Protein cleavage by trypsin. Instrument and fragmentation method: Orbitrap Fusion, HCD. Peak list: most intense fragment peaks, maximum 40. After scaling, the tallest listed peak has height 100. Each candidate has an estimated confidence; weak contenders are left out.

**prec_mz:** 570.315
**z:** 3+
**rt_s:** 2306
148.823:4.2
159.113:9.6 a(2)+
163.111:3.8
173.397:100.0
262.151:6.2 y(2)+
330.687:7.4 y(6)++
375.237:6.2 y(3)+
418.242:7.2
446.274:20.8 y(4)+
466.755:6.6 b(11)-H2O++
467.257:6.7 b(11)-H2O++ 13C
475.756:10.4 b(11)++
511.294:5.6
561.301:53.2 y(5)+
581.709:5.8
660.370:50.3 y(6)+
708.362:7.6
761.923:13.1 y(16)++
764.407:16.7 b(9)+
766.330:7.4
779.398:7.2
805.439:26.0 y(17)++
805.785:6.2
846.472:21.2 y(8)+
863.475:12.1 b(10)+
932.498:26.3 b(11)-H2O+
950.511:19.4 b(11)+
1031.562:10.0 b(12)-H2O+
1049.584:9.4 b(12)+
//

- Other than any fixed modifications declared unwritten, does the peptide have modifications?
  Modified: yes (deamidation on N14).

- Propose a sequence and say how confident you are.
  VSGGLHGVGVSVVN[Deamidated]ALSR
Reliability: confident, 99%

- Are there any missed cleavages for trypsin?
  None were missed.

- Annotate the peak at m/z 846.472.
  That peak, m/z 846.472, is y(8)+: the last 8 residues (SVVNALSR), charge 1+.

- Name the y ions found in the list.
  y2, y3, y4, y5, y6, y8, y16 and y17.

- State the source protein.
  DNA topoisomerase (ATP-hydrolyzing) (gyrBR, A0A0D8FW09), residues 115 to 132.